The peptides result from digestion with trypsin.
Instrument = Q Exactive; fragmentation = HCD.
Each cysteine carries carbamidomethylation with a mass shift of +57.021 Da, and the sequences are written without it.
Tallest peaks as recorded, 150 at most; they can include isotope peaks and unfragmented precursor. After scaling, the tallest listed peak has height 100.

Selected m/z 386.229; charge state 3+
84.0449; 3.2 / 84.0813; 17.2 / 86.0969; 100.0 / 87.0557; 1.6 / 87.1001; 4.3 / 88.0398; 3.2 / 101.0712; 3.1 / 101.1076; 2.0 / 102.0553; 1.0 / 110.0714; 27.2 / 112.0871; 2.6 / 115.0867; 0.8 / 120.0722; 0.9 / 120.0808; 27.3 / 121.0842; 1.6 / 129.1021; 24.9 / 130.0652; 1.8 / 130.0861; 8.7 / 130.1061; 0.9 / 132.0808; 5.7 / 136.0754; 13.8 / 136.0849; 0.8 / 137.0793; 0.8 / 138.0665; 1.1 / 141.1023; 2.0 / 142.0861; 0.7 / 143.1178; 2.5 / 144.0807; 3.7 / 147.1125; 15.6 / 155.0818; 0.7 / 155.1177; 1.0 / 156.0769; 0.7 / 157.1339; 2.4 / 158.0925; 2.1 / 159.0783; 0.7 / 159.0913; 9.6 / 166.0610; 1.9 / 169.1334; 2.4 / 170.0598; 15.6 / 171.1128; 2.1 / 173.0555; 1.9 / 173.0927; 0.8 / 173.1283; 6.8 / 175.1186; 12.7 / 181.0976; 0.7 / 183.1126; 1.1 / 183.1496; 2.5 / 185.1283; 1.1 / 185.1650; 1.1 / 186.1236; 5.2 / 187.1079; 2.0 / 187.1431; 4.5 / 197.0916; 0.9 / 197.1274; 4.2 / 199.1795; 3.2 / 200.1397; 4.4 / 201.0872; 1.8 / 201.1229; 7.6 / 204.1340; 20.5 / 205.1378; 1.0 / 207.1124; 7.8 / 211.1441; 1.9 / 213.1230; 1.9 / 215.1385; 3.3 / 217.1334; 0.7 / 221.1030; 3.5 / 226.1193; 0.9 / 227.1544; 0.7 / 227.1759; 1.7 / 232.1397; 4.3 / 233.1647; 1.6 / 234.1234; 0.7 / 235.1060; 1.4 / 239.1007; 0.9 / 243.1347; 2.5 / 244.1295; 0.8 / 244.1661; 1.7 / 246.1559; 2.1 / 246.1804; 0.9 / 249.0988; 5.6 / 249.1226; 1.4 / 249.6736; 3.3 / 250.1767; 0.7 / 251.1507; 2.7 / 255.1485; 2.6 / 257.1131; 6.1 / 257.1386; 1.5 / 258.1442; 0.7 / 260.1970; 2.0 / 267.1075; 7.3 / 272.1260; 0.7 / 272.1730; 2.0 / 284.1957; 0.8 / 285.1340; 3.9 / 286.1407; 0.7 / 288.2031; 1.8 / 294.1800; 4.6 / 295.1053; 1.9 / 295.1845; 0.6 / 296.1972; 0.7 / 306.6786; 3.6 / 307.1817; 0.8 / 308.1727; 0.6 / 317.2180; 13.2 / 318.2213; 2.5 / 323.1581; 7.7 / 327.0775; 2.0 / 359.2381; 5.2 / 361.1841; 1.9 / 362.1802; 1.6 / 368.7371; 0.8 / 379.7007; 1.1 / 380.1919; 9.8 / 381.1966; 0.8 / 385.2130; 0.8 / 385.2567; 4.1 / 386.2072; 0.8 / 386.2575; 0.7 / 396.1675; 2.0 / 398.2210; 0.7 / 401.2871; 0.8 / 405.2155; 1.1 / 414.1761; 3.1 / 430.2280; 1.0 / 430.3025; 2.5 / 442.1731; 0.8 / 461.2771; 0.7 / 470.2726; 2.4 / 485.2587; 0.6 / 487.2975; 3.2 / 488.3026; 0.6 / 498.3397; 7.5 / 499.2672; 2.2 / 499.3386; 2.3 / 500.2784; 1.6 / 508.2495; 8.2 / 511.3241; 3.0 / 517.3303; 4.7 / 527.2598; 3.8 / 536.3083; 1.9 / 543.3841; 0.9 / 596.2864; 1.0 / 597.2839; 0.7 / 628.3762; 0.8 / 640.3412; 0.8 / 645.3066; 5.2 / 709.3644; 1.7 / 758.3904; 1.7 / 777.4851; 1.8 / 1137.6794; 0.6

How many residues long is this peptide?
Its length is 10 residues.

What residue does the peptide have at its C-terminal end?
Lysine [K].

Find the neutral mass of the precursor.
Neutral mass: 1155.665 Da; formula: (m/z − 1.00728) × 3.

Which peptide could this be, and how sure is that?
1) IEHFISILGK [99%]

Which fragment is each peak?
86.10 L/I immonium, 120.08 F immonium, 110.07 H immonium, 129.10 y1-H2O, 204.13 y2, 84.08 K-NH3 immonium, 147.11 y1, 317.22 y3, 380.19 b3, 130.09 y1-NH3, 201.12 internal IS, 267.11 internal EH, 173.13 internal IS-CO, 249.10 internal EH-H2O, 186.12 y2-H2O, 517.33 y5, 87.10 L/I immonium iso1, 285.13 internal HF, 527.26 b4, 215.14 a2, 199.18 internal IL-CO, 84.04 E-H2O immonium, 414.18 internal EHF, 143.12 internal LG-CO, 318.22 y3 iso1, 243.13 b2, 430.30 y4, 499.27 a4, 171.11 internal LG, 187.11 y2-NH3, 101.11 K immonium, 396.17 internal EHF-H2O, 777.49 y7, 709.36 b6-H2O, 227.18 internal IL, 362.18 b3-H2O, 121.08 F immonium iso1, 257.14 internal HF-CO, 183.11 internal IS-H2O, 102.06 E immonium, 205.14 y2 iso1, 130.11 y1-H2O iso1, 381.20 b3 iso1, 640.34 b5, 284.20 internal ILG, 461.28 internal FISI, 398.22 internal HFI

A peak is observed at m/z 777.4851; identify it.
m/z 777.4851 is assigned as y7, that is, the last 7 residues (FISILGK), charge 1+.

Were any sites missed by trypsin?
The peptide contains none.